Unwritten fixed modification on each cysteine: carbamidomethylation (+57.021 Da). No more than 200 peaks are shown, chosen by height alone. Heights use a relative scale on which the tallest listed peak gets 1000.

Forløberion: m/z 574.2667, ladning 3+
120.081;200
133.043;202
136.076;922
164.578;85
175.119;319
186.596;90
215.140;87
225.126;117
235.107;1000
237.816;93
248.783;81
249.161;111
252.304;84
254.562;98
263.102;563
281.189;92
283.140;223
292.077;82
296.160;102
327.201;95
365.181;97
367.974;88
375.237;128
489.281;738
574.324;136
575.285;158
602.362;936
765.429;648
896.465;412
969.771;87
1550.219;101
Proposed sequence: DFLTGMCMYLNSLR
Probability correct: 99%
Elemental formula: C74H117N19O22S3; Calculated mass: 1719.7783 Da; Precursor error: +0.0 ppm; Share of listed intensity explained: 76%; Backbone bonds with an ion: 7 of 13; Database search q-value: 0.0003; Protein: mannose-1-phosphate guanylyltransferase (NEMVEDRAFT_v1g162365, A7RT58); Protein's organism: Nematostella vectensis
Fragment annotation:
- 120.081: imm. F
- 133.043: imm. C(cam)
- 136.076: imm. Y
- 175.119: y1
- 215.140: internal LT
- 235.107: a2
- 263.102: b2
- 292.077: internal MC
- 375.237: y3
- 489.281: y4
- 602.362: y5
- 765.429: y6
- 896.465: y7

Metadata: The sample comes from Nematostella vectensis. enzyme=trypsin. Note that the instrument was Q Exactive. Processing: isotope clusters collapsed and converted to charge 1; other peaks left as measured.